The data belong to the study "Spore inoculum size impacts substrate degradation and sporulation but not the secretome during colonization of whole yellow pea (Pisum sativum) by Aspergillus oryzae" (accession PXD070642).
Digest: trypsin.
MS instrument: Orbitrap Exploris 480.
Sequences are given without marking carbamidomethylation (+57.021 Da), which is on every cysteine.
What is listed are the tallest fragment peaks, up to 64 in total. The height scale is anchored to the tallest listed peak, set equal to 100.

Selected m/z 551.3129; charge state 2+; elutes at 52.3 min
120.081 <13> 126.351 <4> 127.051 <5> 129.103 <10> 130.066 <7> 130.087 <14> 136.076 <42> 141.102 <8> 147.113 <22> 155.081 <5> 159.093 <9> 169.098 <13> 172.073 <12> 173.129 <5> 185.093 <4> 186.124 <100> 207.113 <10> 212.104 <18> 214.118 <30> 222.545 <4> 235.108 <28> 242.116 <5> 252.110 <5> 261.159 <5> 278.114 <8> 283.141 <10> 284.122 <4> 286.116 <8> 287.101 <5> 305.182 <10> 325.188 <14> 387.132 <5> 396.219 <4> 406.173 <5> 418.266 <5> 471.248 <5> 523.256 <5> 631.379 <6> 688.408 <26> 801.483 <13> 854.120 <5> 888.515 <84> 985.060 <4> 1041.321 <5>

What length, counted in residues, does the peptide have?
Its length is 11 residues.

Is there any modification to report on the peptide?
No, none.

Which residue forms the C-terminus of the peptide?
The residue is lysine (K).

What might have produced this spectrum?
1. NVSLGNVLSAK (prob. 0.90)

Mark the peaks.
- a2, 186.124
- y9, 888.515
- b2, 214.118
- y1, 147.113
- y1-NH3, 130.087
- y8, 801.483
- int. GN, 172.073
- y1-H2O, 129.103
- y3, 305.182
- b3-H2O, 283.141
- y6, 631.379
- y4, 418.266
- b3-NH3, 284.122

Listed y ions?
y1, y3, y4, y6, y8 and y9.

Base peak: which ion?
The m/z 186.124 peak is a2, meaning the first 2 residues (NV), charge 1+, minus CO.